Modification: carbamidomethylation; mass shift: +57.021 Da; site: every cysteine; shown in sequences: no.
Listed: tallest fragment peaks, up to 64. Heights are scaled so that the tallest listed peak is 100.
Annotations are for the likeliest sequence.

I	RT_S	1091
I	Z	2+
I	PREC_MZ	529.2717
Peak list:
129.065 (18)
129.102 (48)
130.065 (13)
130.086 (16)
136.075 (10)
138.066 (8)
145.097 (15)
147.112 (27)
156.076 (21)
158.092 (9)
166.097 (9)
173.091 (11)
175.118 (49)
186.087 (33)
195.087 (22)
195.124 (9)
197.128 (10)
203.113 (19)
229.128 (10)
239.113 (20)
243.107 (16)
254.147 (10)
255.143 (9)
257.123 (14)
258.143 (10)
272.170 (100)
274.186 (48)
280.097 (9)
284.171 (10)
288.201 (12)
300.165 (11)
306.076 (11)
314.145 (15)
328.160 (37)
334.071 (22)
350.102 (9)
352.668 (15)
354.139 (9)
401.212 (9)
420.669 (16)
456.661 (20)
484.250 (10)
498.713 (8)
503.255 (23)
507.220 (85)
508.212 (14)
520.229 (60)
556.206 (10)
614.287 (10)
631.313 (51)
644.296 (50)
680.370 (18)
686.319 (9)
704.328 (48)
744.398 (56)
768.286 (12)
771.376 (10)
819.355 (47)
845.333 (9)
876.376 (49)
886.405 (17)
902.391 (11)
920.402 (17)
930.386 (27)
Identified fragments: 175.118 [y1 +R] | 274.186 [y2 +V] | 503.255 [y4 +ND] | 631.313 [y5 +Q] | 744.398 [y6 +L] | 129.065 [b2 +AG] | 186.087 [b3 +G] | 314.145 [b4 +Q] | 614.287 [y5-NH3] | 158.092 [a3] | 243.107 [internal GGQ] | 484.250 [internal QLQN]
ID: AGGQLQNDVR
Reliability: 99%
Modifications: none
Share of listed intensity explained: 23%
Bonds covered: 7 of 9
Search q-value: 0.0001
Taxon: Mus musculus
Order not fixed by the main ion series: A1-G2, N7-D8

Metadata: Sample organism: Mus musculus. Sample details: strain: C57BL/6J; material: quadriceps muscle; extract: multiplexed kinase inhibitor bead enrichment. Proteins were cut into peptides with trypsin. The peptide ions were fragmented by HCD; the mass spectrometer was Q Exactive HF.